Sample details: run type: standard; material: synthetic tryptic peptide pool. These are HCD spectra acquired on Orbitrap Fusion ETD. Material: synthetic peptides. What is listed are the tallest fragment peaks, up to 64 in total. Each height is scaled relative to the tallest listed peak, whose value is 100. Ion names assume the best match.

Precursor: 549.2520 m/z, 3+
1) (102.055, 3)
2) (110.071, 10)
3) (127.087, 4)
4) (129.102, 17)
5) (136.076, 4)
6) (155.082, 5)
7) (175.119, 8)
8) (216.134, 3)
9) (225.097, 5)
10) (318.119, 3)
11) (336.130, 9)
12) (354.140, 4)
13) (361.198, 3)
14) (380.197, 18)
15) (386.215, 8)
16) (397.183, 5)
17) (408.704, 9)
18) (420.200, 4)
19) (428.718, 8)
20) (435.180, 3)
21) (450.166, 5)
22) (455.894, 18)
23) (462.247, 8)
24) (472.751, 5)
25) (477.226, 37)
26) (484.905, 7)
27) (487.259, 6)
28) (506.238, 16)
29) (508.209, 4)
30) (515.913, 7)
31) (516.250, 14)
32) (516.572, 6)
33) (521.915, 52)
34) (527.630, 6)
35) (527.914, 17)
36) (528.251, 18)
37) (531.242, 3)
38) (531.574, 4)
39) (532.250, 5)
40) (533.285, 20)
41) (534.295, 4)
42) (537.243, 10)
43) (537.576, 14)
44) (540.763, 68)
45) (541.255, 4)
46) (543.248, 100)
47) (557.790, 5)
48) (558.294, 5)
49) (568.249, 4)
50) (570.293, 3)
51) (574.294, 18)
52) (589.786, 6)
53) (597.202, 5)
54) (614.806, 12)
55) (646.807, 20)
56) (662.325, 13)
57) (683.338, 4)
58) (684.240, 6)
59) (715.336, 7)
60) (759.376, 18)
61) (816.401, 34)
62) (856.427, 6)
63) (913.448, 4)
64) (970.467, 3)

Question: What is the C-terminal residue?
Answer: Arginine, written R.

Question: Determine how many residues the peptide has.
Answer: Number of residues: 14.

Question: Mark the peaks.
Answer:
175.119,y1+ +R
361.198,y2+ +W
462.247,y3+ +T
533.285,y4+ +A
662.325,y5+ +E
759.376,y6+ +P
380.197,y6++
816.401,y7+ +G
408.704,y7++
472.751,y8++ +K
589.786,y10++ +M(+15.99)S
646.807,y11++ +N
715.336,y12++ +H
477.226,y12+++
506.238,y13+++ +S
354.140,b3+ +ESH
557.790,y10-CH4SO++
614.806,y11-CH4SO++
683.338,y12-CH4SO++
336.130,b3-H2O+
684.240,b6-H2O+
435.180,b8-H2O++
102.055,a1+
527.914,prec-CH4SO+++
543.248,prec-H2O+++
127.087,GP-CO internal
155.082,GP internal
216.134,SK internal
225.097,SH internal
110.071,immonium H
528.251,prec-CH4SO+++ iso1
534.295,y4+ iso1
558.294,y10-CH4SO++ iso1

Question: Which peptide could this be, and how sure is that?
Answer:
  ESHNM(+15.99)SKGPEATWR: 0.99